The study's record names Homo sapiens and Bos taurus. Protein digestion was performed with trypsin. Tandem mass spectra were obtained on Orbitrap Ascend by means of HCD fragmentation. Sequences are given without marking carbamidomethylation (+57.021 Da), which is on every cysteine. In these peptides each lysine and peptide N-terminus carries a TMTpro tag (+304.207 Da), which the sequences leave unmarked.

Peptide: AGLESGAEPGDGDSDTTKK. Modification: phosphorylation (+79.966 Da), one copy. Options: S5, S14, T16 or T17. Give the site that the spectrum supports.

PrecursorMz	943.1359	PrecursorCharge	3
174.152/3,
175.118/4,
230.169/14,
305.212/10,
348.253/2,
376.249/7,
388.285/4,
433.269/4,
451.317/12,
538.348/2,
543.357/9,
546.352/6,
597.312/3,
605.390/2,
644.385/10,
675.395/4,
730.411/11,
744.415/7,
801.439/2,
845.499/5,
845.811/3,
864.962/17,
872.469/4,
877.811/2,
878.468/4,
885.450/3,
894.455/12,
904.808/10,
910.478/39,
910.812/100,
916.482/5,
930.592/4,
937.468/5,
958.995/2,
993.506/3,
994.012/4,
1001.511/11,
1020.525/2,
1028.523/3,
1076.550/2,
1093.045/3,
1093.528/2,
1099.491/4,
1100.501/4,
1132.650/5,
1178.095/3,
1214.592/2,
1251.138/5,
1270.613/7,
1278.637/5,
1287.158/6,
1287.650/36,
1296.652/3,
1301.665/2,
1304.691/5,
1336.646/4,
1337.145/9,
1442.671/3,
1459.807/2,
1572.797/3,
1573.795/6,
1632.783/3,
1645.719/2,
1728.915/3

The peptide is AGLES(ph)GAEPGDGDSDTTKK; the site is S5. S5 fits y6++ at 644.385, y8++ at 730.411 and y11++ at 864.962; the alternative, S14, fails to. Checked against y6++ at 644.385, y8++ at 730.411 and y11++ at 864.962: S5 fits, no fit for T16. y6++ at 644.385, y8++ at 730.411 and y11++ at 864.962 can be explained by S5 but not by T17.

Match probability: 0.99
Fragment annotation: 305.21 tag ion | 348.25 a1 | 376.25 b1 | 433.27 b2 | 451.32 y1 | 543.36 y4++ | 546.35 b3 | 644.39 y6++ | 675.40 b4 | 730.41 y8++ | 744.42 b5-H3PO4 | 801.44 b6-H3PO4 | 864.96 y11++ | 872.47 b7-H3PO4 | 910.48 precursor-H3PO4+++ | 910.81 precursor-H3PO4+++ iso1 | 937.47 precursor-NH3+++ | 993.51 y14++ | 994.01 y14++ iso1 | 1001.51 b8-H3PO4 | 1099.49 b8 | 1100.50 b8 iso1 | 1270.61 b11-H3PO4 | 1442.67 b13-H3PO4 | 1459.81 y8 | 1728.92 y11